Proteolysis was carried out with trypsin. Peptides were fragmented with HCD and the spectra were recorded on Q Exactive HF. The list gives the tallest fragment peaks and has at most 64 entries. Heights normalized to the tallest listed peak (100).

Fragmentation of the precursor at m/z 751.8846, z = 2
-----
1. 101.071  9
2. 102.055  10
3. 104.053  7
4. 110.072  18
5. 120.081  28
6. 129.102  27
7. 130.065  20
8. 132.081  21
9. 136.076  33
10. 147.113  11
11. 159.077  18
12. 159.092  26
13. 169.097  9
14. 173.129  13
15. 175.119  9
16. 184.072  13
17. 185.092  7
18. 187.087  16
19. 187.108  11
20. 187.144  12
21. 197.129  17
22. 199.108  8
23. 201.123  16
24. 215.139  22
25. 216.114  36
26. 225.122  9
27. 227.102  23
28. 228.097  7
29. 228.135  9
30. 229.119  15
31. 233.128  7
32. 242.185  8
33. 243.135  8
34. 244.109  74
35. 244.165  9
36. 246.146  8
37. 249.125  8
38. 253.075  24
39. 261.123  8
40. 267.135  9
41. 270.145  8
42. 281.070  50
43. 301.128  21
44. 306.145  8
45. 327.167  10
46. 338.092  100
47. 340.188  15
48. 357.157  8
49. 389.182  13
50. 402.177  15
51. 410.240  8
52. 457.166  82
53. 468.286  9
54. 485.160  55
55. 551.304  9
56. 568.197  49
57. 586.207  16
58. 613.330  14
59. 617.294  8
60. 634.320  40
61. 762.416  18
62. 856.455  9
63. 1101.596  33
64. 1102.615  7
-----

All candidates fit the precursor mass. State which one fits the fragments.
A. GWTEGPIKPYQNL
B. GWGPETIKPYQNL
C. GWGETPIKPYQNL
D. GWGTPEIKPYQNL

D

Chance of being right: 99%
Marked peaks: 101.071 -> imm Q, 102.055 -> imm E, 136.076 -> imm Y, 159.092 -> imm W, 216.114 -> a2, 228.135 -> y2-H2O, 229.119 -> y2-NH3, 244.109 -> b2, 246.146 -> y2, 301.128 -> b3, 340.188 -> int(PEI), 389.182 -> int(PYQ), 402.177 -> b4, 468.286 -> int(PEIK), 551.304 -> y9++, 617.294 -> y5-NH3, 634.320 -> y5, 762.416 -> y6, 1101.596 -> y9